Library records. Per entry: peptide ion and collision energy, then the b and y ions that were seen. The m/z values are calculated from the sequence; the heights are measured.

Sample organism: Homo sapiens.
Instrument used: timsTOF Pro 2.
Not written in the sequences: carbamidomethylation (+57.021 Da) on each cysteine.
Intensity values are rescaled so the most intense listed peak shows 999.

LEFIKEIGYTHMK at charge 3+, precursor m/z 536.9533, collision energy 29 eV
390.202	664	b(3)
415.212	920	y(3)
516.260	597	y(4)
553.787	737	y(9)^2
610.329	749	y(10)^2
631.381	432	b(5)
679.323	402	y(5)
683.863	908	y(11)^2
736.345	999	y(6)
748.384	993	y(12)^2
760.424	639	b(6)
849.429	420	y(7)
873.508	366	b(7)
978.471	463	y(8)
1106.566	353	y(9)

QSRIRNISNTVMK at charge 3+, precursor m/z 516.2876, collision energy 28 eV
278.153	714	y(2)
434.759	392	b(7)^2
478.269	290	y(4)
478.275	362	b(8)^2
535.297	402	b(9)^2
585.821	999	b(10)^2
588.332	248	y(10)^2
592.312	261	y(5)
635.355	421	b(11)^2
679.344	242	y(6)
700.875	437	b(12)^2
709.898	328	y(12)^2
792.428	125	y(7)
1069.586	274	b(9)

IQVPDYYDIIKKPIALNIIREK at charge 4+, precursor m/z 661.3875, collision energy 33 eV
242.150	999	b(2)
341.218	577	b(3)
386.737	540	y(6)^2
432.257	267	y(3)
443.279	924	y(7)^2
545.341	168	y(4)
583.866	714	y(10)^2
647.914	757	y(11)^2
658.425	459	y(5)
711.961	552	y(12)^2
716.361	682	b(6)
768.503	596	y(13)^2
772.468	633	y(6)
882.559	664	y(15)^2
885.552	304	y(7)
956.589	614	y(8)
964.091	502	y(16)^2
1045.622	850	y(17)^2
1103.136	366	y(18)^2
1107.536	341	b(9)
1151.662	869	y(19)^2
1166.726	372	y(10)
1422.916	267	y(12)

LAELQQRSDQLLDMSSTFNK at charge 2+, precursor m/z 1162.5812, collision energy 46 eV
408.224	500	y(3)
596.304	999	y(5)
683.372	592	b(6)
814.376	692	y(7)
1283.630	228	y(11)

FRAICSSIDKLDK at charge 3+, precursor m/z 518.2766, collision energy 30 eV
244.653	487	b(4)^2
262.140	367	y(2)
304.177	329	b(2)
309.676	364	y(5)^2
324.668	379	b(5)^2
366.219	528	y(6)^2
375.214	294	b(3)
375.224	294	y(3)
409.735	443	y(7)^2
453.251	999	y(8)^2
488.298	411	b(4)
503.319	297	y(4)
533.266	446	y(9)^2
618.346	642	y(5)
646.345	354	b(11)^2
648.329	446	b(5)
703.858	303	b(12)^2
731.430	215	y(6)
735.361	329	b(6)
818.462	288	y(7)
822.393	300	b(7)
905.494	414	y(8)
935.477	126	b(8)
1050.504	408	b(9)
1065.525	212	y(9)
1178.599	171	b(10)

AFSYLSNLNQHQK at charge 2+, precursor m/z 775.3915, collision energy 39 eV
306.145	852	b(3)
582.292	999	b(5)
654.332	724	y(5)
767.416	257	y(6)
783.367	760	b(7)
968.491	770	y(8)
1244.638	641	y(10)

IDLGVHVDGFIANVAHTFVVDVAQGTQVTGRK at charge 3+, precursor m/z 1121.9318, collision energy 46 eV
399.224	574	b(4)
498.292	329	b(5)
676.354	722	b(13)^2
725.888	554	b(14)^2
734.420	438	b(7)
789.458	400	y(7)
846.479	271	y(8)
849.446	425	b(8)
921.995	432	y(17)^2
974.538	58	y(9)
1003.528	625	b(19)^2
1045.575	142	y(10)
1053.536	232	b(10)
1144.643	290	y(11)
1156.130	606	y(22)^2
1160.110	322	b(22)^2
1166.620	406	b(11)
1229.664	619	y(23)^2
1259.658	316	b(24)^2
1259.670	683	y(12)
1315.688	999	y(25)^2
1365.222	412	y(26)^2
1433.752	632	y(27)^2
1457.807	297	y(14)
1502.780	122	b(29)^2

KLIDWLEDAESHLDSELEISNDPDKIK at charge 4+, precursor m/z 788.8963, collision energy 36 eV
242.186	724	b(2)
355.270	454	b(3)
358.203	699	y(6)^2
458.740	622	y(8)^2
470.297	392	b(4)
600.372	851	y(5)
636.346	632	y(11)^2
656.377	127	b(5)
700.867	265	y(12)^2
715.398	352	y(6)
769.461	372	b(6)
801.896	556	y(14)^2
829.441	321	y(7)
858.439	56	y(15)^2
916.473	999	y(8)
926.968	530	y(16)^2
941.447	520	b(16)^2
997.989	805	b(17)^2
1029.557	347	y(9)
1035.005	352	y(18)^2
1062.510	892	b(18)^2
1070.524	489	y(19)^2
1119.052	377	b(19)^2